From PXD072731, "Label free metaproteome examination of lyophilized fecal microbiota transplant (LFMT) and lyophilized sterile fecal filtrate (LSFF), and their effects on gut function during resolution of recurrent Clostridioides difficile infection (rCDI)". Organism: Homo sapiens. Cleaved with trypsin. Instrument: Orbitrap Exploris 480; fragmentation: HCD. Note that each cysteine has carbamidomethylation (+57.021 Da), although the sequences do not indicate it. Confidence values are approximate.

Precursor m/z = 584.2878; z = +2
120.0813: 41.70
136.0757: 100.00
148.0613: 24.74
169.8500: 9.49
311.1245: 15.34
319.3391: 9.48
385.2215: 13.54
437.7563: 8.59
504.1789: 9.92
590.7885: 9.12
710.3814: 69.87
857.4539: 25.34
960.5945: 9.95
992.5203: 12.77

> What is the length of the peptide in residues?
Peptide length = 9 residues.

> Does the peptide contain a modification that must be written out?
Negative.

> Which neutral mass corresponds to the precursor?
From (m/z − 1.00728) × 2 we get 1166.561 Da.

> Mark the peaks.
| m/z | ion |
|---|---|
| 148.0613 | y1 +E |
| 311.1245 | y2 +Y |
| 385.2215 | b3 +LDR |
| 710.3814 | b6 +PLD |
| 857.4539 | b7 +F |
| 120.0813 | Imm-F |
| 136.0757 | Imm-Y |

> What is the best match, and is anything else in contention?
{"LDRPLDFYE": 0.99}

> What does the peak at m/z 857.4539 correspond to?
The peak at m/z 857.4539 comes from b7, that is, the first 7 residues (LDRPLDF), charge 1+.